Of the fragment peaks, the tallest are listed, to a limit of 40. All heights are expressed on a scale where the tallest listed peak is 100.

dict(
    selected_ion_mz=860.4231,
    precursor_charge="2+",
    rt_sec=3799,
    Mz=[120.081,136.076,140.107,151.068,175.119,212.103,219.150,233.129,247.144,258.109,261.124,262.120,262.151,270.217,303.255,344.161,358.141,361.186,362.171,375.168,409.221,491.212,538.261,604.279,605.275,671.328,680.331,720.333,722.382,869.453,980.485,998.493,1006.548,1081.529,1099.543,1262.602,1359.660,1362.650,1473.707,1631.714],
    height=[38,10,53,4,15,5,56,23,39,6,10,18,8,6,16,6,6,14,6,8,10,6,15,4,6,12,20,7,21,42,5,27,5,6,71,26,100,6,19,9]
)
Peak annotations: y1 (175.119), y2 (262.151), y3 (409.221), y4 (538.261), y5 (722.382), y6 (869.453), y7 (998.493), y8 (1099.543), y9 (1262.602), y10 (1359.660), y10^2 (680.331), y11 (1473.707), b2 (247.144), b3 (361.186), y7-H2O (980.485), y8-H2O (1081.529), y10-H2O^2 (671.328), b3-NH3 (344.161), b5-NH3 (604.279), a2 (219.150), internal NP (212.103), internal PY-CO (233.129), internal PY (261.124), internal FN (262.120), internal PYT (362.171), internal NPY (375.168), internal PYTE (491.212), immonium F (120.081), immonium Y (136.076)
Putative IDs:
  VFNPYTEFK(prop)EFSR [high]
Mods: propionylation on K9
Backbone bonds with an ion: 11 of 12
From protein: EF-hand domain-containing protein D2 (EFHD2, Q96C19)
Residues: 79-91
Organism: Homo sapiens
Observed mass: 1718.832 Da
Order taken from the database: V1-F2

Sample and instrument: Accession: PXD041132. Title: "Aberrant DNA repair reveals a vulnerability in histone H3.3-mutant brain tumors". This sample is of Homo sapiens origin. Total extracts run on SDS-PAGE; histone and SNAP-H3.3 bands excised, propionylated, trypsin digested, C8 StageTip cleaned; C18 nanoLC 50-min gradient, Q Exactive HF DDA top10. Experimental condition: strain: U2OS; material: cells (histone gel bands from total extract). Digestion of the proteins employed trypsin. Peptides were fragmented with HCD and the spectra were recorded on Q Exactive HF.